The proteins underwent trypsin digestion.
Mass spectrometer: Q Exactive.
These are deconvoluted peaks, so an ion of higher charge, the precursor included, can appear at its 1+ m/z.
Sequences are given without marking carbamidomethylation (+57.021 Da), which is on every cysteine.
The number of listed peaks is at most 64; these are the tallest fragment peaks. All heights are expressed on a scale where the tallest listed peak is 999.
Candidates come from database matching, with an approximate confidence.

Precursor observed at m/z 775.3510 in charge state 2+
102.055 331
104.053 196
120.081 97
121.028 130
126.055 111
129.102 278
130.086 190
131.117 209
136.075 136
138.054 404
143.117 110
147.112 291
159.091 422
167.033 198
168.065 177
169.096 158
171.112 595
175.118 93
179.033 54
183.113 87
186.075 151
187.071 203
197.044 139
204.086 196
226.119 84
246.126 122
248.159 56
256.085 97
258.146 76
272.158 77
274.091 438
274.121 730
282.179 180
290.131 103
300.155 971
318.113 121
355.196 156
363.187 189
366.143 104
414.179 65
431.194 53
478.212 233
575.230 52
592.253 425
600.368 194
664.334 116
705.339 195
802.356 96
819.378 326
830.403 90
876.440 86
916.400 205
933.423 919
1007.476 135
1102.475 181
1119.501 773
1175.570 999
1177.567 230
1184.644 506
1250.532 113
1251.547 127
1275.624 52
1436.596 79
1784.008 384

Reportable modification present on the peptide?
None to report.

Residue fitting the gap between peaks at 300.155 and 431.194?
Spacing 131.039 -> methionine (M), residue mass 131.040.

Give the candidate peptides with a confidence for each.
{"LGEMWNNLNDSEK": 0.99}

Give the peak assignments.
- 300.155: b3
- 933.423: y8
- 1119.501: y9
- 171.112: b2
- 592.253: y5
- 159.091: immonium W
- 102.055: immonium E
- 819.378: y7
- 147.112: y1
- 129.102: y1-H2O
- 478.212: y4
- 916.400: y8-NH3
- 187.071: int GE
- 104.053: immonium M
- 705.339: y6
- 130.086: y1-NH3
- 363.187: y3
- 1102.475: y9-NH3
- 318.113: int GEM
- 1250.532: y10
- 143.117: a2
- 802.356: y7-NH3
- 1436.596: y12
- 272.158: a3
- 258.146: y2-H2O
- 431.194: b4
- 575.230: y5-NH3

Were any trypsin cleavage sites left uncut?
No.

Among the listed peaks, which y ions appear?
y1, y3, y4, y5, y6, y7, y8, y9, y10 and y12.